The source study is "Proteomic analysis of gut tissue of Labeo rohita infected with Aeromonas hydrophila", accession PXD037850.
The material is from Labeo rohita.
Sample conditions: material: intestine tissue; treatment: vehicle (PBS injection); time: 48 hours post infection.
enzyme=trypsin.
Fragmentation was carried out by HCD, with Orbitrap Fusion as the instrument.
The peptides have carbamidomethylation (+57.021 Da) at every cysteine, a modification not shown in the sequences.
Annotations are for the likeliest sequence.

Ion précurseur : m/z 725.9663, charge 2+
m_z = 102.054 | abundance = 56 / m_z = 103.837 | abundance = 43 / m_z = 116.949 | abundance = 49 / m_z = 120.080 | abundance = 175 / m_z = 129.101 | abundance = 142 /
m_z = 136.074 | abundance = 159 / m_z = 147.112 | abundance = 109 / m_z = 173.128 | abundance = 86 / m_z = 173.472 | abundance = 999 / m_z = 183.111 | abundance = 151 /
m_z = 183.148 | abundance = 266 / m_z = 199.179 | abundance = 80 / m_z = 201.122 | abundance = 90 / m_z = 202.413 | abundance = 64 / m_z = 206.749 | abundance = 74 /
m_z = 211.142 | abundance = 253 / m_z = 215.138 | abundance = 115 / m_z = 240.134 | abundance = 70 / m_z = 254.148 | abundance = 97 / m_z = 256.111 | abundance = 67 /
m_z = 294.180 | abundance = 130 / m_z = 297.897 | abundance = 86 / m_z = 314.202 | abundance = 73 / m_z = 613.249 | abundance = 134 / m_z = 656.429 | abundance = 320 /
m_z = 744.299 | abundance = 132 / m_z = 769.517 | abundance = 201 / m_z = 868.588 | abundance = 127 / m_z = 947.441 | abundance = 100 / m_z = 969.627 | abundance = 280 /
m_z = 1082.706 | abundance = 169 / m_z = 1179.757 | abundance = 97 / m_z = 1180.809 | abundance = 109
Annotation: {"y1+": 147.112, "y6+": 656.429, "y7+": 769.517, "y8+": 868.588, "y9+": 969.627, "y10+": 1082.706, "y11+": 1179.757, "b2+": 201.122, "y1-H2O+": 129.101, "b2-H2O+": 183.111, "b3-H2O+": 254.148, "a2+": 173.128}
Top candidate: LSAPLTVLPLVSIK (prob. 0.99)
Mods: none; Elemental formula: C69H123N15O18; Mass error: +0.7 ppm; Cleavages seen: 8 of 13; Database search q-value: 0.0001; Neutral mass: 1449.918 Da